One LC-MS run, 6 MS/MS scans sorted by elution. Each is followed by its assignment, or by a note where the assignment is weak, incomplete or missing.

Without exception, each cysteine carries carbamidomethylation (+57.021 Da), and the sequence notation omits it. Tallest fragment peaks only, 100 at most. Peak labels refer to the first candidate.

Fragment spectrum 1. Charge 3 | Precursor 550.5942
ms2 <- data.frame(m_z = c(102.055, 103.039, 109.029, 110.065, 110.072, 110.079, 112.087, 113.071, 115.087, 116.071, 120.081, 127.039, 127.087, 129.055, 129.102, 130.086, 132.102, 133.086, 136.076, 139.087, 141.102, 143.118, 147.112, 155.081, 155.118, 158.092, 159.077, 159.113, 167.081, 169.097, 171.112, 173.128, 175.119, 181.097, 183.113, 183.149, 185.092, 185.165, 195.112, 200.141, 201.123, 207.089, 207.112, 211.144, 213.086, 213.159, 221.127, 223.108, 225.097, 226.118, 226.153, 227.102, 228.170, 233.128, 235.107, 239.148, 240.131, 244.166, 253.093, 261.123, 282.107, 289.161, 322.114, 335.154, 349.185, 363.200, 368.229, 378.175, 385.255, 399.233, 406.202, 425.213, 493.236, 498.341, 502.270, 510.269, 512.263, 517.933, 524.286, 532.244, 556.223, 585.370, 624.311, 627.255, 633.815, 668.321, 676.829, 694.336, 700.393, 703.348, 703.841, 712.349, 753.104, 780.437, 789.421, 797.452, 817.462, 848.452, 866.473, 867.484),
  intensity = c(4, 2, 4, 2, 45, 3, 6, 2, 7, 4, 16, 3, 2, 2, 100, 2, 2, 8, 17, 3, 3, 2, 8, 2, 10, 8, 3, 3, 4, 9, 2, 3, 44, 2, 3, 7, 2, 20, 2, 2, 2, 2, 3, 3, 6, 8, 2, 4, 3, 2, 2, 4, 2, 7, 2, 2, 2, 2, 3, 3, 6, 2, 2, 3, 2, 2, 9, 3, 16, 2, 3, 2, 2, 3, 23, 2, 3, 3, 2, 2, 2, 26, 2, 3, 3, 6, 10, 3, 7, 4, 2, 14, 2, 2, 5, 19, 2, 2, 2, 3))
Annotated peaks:
* 175.119 = y1 +R
* 385.255 = y3 +PL
* 498.341 = y4 +L
* 585.370 = y5 +S
* 700.393 = y6 +D
* 797.452 = y7 +P
* 399.233 = y7^2
* 200.141 = b2 +KA
* 158.092 = y1-NH3
* 368.229 = y3-NH3
* 866.473 = y8-H3PO4
* 502.270 = y9-H3PO4^2
* 676.829 = y12-H3PO4^2
* 712.349 = y13-H3PO4^2
* 183.113 = b2-NH3
* 532.244 = b5-NH3
* 668.321 = b6-H2O
* 335.154 = b6-NH3^2
* 378.175 = b7-H3PO4^2
* 517.933 = prec-H3PO4^3
* 159.077 = internal AS
* 173.128 = internal SL-CO
* 183.149 = internal LP-CO
* 185.092 = internal PD-CO
* 201.123 = internal SL
* 207.112 = internal SF-CO
* 211.144 = internal LP
* 213.086 = internal PD
* 225.097 = internal DH-CO
* 235.107 = internal SF
* 253.093 = internal DH
* 110.072 = imm. H
* 112.087 = imm. R-NH3
* 120.081 = imm. F
Peptide candidates: {"KASFDHS(+79.97)PDSLPLR": "99%"}
Mass error: -0.2 ppm; Species: Homo sapiens; Measured neutral mass: 1648.761 Da

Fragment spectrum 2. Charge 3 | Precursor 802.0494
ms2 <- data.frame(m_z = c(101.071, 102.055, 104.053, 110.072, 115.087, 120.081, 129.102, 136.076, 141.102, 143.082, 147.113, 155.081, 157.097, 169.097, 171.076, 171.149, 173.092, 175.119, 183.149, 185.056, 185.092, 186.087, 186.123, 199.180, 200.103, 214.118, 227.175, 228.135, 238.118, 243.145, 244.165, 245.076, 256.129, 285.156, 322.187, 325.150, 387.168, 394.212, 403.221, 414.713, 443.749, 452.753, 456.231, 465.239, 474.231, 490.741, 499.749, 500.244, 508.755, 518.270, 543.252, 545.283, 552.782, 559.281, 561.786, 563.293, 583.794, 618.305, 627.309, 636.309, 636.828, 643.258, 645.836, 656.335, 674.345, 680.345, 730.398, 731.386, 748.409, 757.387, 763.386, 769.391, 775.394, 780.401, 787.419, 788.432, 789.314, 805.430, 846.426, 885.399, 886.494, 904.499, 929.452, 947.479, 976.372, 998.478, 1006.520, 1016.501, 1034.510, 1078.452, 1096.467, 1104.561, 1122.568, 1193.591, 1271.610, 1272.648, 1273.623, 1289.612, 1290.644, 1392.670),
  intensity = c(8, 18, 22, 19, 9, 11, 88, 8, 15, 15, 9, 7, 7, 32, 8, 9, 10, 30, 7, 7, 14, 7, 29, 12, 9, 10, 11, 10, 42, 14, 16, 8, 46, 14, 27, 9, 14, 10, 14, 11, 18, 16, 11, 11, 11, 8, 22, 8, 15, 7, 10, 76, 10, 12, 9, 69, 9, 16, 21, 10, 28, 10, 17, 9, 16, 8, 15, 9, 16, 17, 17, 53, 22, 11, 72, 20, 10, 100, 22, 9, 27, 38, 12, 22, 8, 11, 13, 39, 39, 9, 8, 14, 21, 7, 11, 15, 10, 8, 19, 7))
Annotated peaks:
* 175.119 = y1 +R
* 322.187 = y2 +F
* 563.293 = y5 +PGS
* 748.409 = y7 +GK
* 805.430 = y8 +G
* 403.221 = y8^2
* 904.499 = y9 +V
* 452.753 = y9^2
* 518.270 = y10^2 +M
* 1122.568 = y11 +S
* 561.786 = y11^2
* 645.836 = y13^2 +PA
* 474.231 = b4
* 674.345 = b6 +SI
* 775.394 = b7 +T
* 846.426 = b8 +A
* 947.479 = b9 +T
* 545.283 = y5-H2O
* 730.398 = y7-H2O
* 731.386 = y7-NH3
* 787.419 = y8-H2O
* 394.212 = y8-H2O^2
* 886.494 = y9-H2O
* 443.749 = y9-H2O^2
* 1104.561 = y11-H2O
* 552.782 = y11-H2O^2
* 1272.648 = y13-H2O
* 1273.623 = y13-NH3
* 636.828 = y13-H2O^2
* 680.345 = y14-H3PO4^2
* 543.252 = b5-H2O
* 656.335 = b6-H2O
* 757.387 = b7-H2O
* 414.713 = b8-H2O^2
* 465.239 = b9-H2O^2
* 1016.501 = b10-H3PO4
* 1096.467 = b10-H2O
* 508.755 = b10-H3PO4^2
* 1271.610 = b13-H3PO4
* 636.309 = b13-H3PO4^2
* 769.391 = prec-H3PO4^3
* 129.102 = internal VG-CO
* 141.102 = internal PA-CO
* 155.081 = internal PG
* 157.097 = internal VG
* 169.097 = internal PA
* 173.092 = internal TA
* 186.123 = internal GK
* 214.118 = internal VGG
* 238.118 = internal PAS-H2O
* 243.145 = internal GGK
* 256.129 = internal PAS
* 387.168 = internal PASM
* 102.055 = imm. E
* 104.053 = imm. M
* 120.081 = imm. F
Peptide candidates: {"SRTESITATS(+79.97)PASMVGGKPGSFR": "95%"}
Mass error: +0.4 ppm; Species: Homo sapiens; Measured neutral mass: 2403.126 Da

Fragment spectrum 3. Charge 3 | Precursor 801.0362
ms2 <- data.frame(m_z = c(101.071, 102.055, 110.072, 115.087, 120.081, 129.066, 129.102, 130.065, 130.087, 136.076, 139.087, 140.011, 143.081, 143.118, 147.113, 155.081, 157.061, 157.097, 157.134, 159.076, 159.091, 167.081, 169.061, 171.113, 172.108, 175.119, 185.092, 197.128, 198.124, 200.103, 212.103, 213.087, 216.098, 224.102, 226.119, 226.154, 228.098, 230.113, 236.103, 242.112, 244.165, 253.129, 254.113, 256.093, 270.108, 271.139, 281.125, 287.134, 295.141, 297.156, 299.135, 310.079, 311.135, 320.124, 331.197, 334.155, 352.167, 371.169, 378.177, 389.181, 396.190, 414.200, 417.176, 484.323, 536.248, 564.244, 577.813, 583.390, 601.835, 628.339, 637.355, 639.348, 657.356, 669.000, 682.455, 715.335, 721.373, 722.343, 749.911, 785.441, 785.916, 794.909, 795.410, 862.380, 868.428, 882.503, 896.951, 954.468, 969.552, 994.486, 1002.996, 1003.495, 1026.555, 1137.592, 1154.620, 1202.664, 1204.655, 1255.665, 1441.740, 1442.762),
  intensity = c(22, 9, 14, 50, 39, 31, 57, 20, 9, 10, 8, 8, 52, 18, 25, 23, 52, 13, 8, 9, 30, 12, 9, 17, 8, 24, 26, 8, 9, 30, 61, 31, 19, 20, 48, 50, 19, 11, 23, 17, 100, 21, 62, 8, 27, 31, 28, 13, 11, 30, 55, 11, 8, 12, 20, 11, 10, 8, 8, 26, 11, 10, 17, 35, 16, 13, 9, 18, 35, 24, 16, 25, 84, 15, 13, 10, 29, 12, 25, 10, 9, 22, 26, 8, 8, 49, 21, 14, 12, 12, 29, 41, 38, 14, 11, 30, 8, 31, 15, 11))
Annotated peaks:
* 147.113 = y1 +K
* 244.165 = y2 +P
* 331.197 = y3 +S
* 657.356 = y7
* 882.503 = y9 +PK
* 1026.555 = y11 +GS
* 1154.620 = y12 +Q
* 577.813 = y12^2
* 1255.665 = y13 +T
* 628.339 = y13^2
* 1441.740 = y14 +W
* 721.373 = y14^2
* 794.909 = y15^2 +F
* 896.951 = y17^2 +GF
* 954.468 = y18^2 +D
* 1002.996 = y19^2 +P
* 143.081 = b2 +AA
* 230.113 = b3 +S
* 129.102 = y1-H2O
* 130.087 = y1-NH3
* 226.154 = y2-H2O
* 157.097 = y3-H2O^2
* 639.348 = y7-H2O
* 1137.592 = y12-NH3
* 994.486 = y19-NH3^2
* 212.103 = b3-H2O
* 299.135 = b4-H3PO4
* 396.190 = b5-H3PO4
* 862.380 = b9-H3PO4
* 115.087 = a2
* 155.081 = internal PG
* 159.076 = internal AS
* 167.081 = internal SP-H2O
* 185.092 = internal SP
* 213.087 = internal PD
* 224.102 = internal GSP-H2O
* 242.112 = internal GSP
* 270.108 = internal PDG
* 287.134 = internal TQG
* 320.124 = internal DGF
* 334.155 = internal FW
* 352.167 = internal GFF
* 414.200 = internal PGTAS
* 417.176 = internal PDGF
* 564.244 = internal PDGFF
* 101.071 = imm. Q
* 120.081 = imm. F
* 159.091 = imm. W
* 795.410 = y15^2 M+1
* 1003.495 = y19^2 M+1
Peptide candidates: {"AASS(+79.97)PDGFFWTQGSPKPGTASPK": "70%", "AAS(+79.97)SPDGFFWTQGSPKPGTASPK": "30%"}
Species: Homo sapiens; Measured neutral mass: 2400.087 Da

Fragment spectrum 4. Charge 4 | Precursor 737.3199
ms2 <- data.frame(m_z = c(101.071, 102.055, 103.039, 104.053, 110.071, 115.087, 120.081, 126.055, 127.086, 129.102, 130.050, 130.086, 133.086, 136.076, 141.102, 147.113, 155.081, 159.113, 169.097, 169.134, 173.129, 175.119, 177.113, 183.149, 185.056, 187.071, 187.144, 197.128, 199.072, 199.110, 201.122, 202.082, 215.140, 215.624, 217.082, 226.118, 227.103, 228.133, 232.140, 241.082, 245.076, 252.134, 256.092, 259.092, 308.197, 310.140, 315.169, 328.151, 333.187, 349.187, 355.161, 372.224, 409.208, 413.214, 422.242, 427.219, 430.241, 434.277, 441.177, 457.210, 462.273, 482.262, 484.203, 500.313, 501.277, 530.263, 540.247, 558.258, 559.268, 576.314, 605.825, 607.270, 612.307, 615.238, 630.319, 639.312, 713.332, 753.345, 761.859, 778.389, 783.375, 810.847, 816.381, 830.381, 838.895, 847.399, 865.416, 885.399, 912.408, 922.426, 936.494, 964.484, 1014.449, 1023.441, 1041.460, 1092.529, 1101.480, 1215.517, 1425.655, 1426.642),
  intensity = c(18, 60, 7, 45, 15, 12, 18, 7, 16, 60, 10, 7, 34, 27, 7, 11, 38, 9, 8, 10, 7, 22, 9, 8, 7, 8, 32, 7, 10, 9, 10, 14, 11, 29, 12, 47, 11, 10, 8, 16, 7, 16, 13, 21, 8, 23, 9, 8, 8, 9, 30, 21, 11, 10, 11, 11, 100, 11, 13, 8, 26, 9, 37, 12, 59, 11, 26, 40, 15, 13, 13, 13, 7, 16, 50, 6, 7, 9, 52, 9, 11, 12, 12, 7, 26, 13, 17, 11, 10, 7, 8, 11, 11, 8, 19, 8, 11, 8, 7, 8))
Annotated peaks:
* 175.119 = y1 +R
* 232.140 = y2 +G
* 333.187 = y3 +T
* 430.241 = y4 +P
* 215.624 = y4^2
* 501.277 = y5 +A
* 630.319 = y6 +E
* 816.381 = y8 +GE
* 810.847 = y15^2
* 558.258 = b5
* 783.375 = b7 +PQ
* 912.408 = b8 +E
* 1041.460 = b9 +E
* 413.214 = y4-NH3
* 612.307 = y6-H2O
* 885.399 = y9-H3PO4
* 1014.449 = y10-H3PO4
* 1101.480 = y11-H3PO4
* 1215.517 = y12-H3PO4
* 1425.655 = y14-H3PO4
* 713.332 = y14-H3PO4^2
* 761.859 = y15-H3PO4^2
* 838.895 = y17-H3PO4^2
* 441.177 = b4-H2O
* 540.247 = b5-H2O
* 1023.441 = b9-H2O
* 530.263 = a5
* 252.134 = internal PGP
* 308.197 = internal PPL
* 310.140 = internal PET-H2O
* 328.151 = internal PET
* 349.187 = internal PGPP
* 355.161 = internal PQE
* 422.242 = internal PPLN
* 427.219 = internal PETV
* 462.273 = internal PGPPL
* 484.203 = internal PQEE
* 576.314 = internal PGPPLN
* 101.071 = imm. Q
* 102.055 = imm. E
* 104.053 = imm. M
Peptide candidates: {"MPETVPQEEMPGPPLNSES(+79.97)GEEAPTGR": "90%", "MPETVPQEEMPGPPLNS(+79.97)ESGEEAPTGR": "10%"}
Mass error: +1.5 ppm; Species: Homo sapiens; Measured neutral mass: 2945.250 Da

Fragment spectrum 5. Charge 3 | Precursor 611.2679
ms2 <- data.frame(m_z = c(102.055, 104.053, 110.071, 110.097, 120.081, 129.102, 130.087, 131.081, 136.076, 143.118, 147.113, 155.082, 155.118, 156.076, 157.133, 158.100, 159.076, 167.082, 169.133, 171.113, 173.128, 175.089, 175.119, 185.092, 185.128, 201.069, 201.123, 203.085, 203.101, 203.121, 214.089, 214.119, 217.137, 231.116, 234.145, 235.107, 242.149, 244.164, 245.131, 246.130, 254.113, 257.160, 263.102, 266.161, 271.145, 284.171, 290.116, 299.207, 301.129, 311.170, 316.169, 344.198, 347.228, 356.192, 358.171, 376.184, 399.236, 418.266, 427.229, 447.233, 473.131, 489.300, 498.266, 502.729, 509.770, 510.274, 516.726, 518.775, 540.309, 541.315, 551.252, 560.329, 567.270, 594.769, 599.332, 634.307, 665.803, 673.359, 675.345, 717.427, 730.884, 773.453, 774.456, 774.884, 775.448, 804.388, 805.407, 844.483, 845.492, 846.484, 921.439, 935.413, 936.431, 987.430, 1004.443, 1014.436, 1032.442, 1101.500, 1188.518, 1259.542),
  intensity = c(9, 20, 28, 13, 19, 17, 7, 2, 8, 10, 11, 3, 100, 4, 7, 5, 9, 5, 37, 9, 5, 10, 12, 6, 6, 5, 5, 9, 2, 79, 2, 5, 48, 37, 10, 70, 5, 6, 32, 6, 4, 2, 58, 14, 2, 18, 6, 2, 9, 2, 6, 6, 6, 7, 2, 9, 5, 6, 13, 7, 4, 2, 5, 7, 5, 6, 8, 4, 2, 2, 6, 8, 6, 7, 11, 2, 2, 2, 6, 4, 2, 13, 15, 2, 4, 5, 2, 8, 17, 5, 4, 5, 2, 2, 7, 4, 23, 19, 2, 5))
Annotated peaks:
* 147.113 = y1 +K
* 284.171 = y2 +H
* 447.233 = y3 +Y
* 675.345 = y5 +DL
* 804.388 = y6 +E
* 231.116 = b2 +VM
* 344.198 = b3 +L
* 129.102 = y1-H2O
* 130.087 = y1-NH3
* 266.161 = y2-H2O
* 1004.443 = y8-H3PO4
* 502.729 = y8-H3PO4^2
* 1101.500 = y9-H3PO4
* 551.252 = y9-H3PO4^2
* 594.769 = y10-H3PO4^2
* 203.121 = a2
* 290.116 = internal MAS
* 316.169 = internal LMA
* 102.055 = imm. E
* 104.053 = imm. M
* 110.071 = imm. H
* 136.076 = imm. Y
Peptide candidates: {"VMLMASPS(+79.97)MEDLYHK": "99%"}
Mass error: +3.4 ppm; Species: Homo sapiens; Measured neutral mass: 1830.782 Da

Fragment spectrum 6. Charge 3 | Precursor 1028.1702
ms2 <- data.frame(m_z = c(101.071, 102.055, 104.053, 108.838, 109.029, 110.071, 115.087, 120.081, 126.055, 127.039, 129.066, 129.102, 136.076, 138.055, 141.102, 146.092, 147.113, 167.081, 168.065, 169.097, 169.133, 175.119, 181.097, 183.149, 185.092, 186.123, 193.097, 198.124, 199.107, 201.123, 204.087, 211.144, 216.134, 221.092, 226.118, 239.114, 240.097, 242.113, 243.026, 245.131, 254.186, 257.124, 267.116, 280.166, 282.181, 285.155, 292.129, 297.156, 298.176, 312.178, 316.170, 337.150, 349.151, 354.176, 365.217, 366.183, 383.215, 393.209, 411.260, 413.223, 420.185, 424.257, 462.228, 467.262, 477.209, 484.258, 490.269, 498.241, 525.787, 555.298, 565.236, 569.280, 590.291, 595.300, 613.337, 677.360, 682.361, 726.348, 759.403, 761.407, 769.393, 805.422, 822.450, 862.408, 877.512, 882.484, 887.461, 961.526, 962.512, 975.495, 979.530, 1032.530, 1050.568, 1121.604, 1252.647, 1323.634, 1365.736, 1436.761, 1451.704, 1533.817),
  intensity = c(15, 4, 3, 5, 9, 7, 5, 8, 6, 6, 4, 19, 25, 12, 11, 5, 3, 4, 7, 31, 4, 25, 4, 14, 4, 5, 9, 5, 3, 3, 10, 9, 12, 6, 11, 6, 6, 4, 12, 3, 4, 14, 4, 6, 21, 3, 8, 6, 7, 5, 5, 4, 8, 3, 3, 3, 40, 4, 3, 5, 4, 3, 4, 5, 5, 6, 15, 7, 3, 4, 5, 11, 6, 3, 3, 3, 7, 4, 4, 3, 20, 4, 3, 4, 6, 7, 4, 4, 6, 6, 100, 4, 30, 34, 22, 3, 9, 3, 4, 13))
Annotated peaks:
* 175.119 = y1 +R
* 312.178 = y2 +H
* 383.215 = y3 +A
* 498.241 = y4 +D
* 569.280 = y5 +A
* 682.361 = y6 +L
* 769.393 = y7 +S
* 882.484 = y8 +L
* 979.530 = y9 +P
* 490.269 = y9^2
* 1050.568 = y10 +A
* 525.787 = y10^2
* 1121.604 = y11 +A
* 1252.647 = y12 +M
* 1365.736 = y13 +L
* 1436.761 = y14 +A
* 1533.817 = y15 +P
* 216.134 = b2 +SK
* 961.526 = y9-H2O
* 962.512 = y9-NH3
* 198.124 = b2-H2O
* 199.107 = b2-NH3
* 285.155 = b3-H3PO4
* 240.097 = b4-NH3^2
* 565.236 = b5-H3PO4
* 862.408 = b8-H3PO4
* 975.495 = b9-H3PO4
* 1323.634 = b12-H3PO4
* 1451.704 = b13-H3PO4
* 726.348 = b13-H3PO4^2
* 141.102 = internal PA-CO
* 167.081 = internal PS-H2O
* 169.097 = internal PA
* 183.149 = internal PL-CO
* 185.092 = internal PS
* 193.097 = internal GY-CO
* 201.123 = internal SL
* 211.144 = internal PL
* 221.092 = internal GY
* 226.118 = internal QP
* 245.131 = internal LM
* 257.124 = internal QQ
* 280.166 = internal PSL-H2O
* 282.181 = internal PAL
* 292.129 = internal YQ
* 297.156 = internal QPA
* 298.176 = internal PSL
* 316.170 = internal ALM
* 349.151 = internal GYQ
* 354.176 = internal QQP
* 411.260 = internal PSLL
* 413.223 = internal PALM
* 420.185 = internal YQQ
* 477.209 = internal GYQQ
* 484.258 = internal PALMA
* 555.298 = internal PALMAA
* 101.071 = imm. Q
* 104.053 = imm. M
* 110.071 = imm. H
* 136.076 = imm. Y
Peptide candidates: {"SKS(+79.97)LS(+79.97)PSLLGYQQPALMAAPLSLADAHR": "70%", "SKSLS(+79.97)PS(+79.97)LLGYQQPALMAAPLSLADAHR": "15%", "SKS(+79.97)LSPS(+79.97)LLGYQQPALMAAPLSLADAHR": "10%"}
Species: Homo sapiens; Measured neutral mass: 3081.489 Da

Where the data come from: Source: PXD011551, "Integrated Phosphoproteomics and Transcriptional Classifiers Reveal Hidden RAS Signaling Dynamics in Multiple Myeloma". The origin of the sample is Homo sapiens. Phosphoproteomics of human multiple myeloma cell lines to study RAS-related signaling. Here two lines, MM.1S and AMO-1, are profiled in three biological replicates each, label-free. Experimental condition: health: multiple myeloma; strain: AMO-1; extract: phosphopeptide enrichment (Fe3+-IMAC). Enzyme: trypsin. Recorded with HCD fragmentation (instrument: Q Exactive Plus).